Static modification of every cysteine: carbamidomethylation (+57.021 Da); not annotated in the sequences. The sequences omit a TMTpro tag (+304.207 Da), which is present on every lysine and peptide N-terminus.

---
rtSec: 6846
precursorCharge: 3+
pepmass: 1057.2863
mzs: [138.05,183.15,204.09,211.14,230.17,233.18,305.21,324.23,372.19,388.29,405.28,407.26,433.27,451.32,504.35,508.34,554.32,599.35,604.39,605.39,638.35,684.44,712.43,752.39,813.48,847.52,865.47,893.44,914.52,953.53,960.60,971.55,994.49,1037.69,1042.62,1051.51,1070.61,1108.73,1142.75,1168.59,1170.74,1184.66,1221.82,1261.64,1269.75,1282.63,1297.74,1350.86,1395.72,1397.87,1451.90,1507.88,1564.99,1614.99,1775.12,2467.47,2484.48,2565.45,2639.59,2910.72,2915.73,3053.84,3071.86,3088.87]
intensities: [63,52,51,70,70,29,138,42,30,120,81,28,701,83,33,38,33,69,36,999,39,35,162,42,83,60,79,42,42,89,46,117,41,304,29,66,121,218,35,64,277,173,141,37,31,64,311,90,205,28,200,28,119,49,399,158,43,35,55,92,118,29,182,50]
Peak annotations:
451.32: y_1
508.34: y_2
605.39: y_3
1037.69: y_4
1108.73: y_5
1221.82: y_6
1350.86: y_7
1451.90: y_8
1564.99: y_9
1775.12: y_11
433.27: b_1
1168.59: b_8
1282.63: b_9
1395.72: b_10
2565.45: b_18
2639.59: y_20-98
599.35: b_3-98
712.43: b_4-98
813.48: b_5-98
893.44: b_5-18
914.52: b_6-98
994.49: b_6-18
971.55: b_7-98
1051.51: b_7-18
1070.61: b_8-98
1184.66: b_9-98
1297.74: b_10-98
1507.88: b_12-98
2467.47: b_18-98
405.28: a_1
183.15: int. IP-28
211.14: int. IP
324.23: int. IPI
372.19: int. TGVN
504.35: int. AK
554.32: int. PIITE
305.21: intact tag
Best match: QPS(ph)ITTGVNIPIITELAKPGK - confident, 98%
Formula: C122[13C]21H245N28[15N]6O42P
Explained intensity: 76%
Cleavages seen: 13 of 20
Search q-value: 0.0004
Protein match: Calcium-activated potassium channel subunit alpha-1 (Kcnma1, Q62976)
Position in protein: 937-957
Species: Rattus norvegicus
Neutral mass: 3168.837 Da
Order not shown by the fragments: P2-V8, P11-I12

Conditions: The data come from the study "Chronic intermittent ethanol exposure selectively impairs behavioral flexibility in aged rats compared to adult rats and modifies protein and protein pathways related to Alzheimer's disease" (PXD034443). Material from Rattus norvegicus was analysed. The sample: material: hippocampus; time: aged (70 weeks old at start); extract: phosphopeptide enrichment; tmt mix: ethanol gavage and water gavage rats; fraction: 4. The peptides come from proteins digested with trypsin. Mass spectrometer: Q Exactive HF.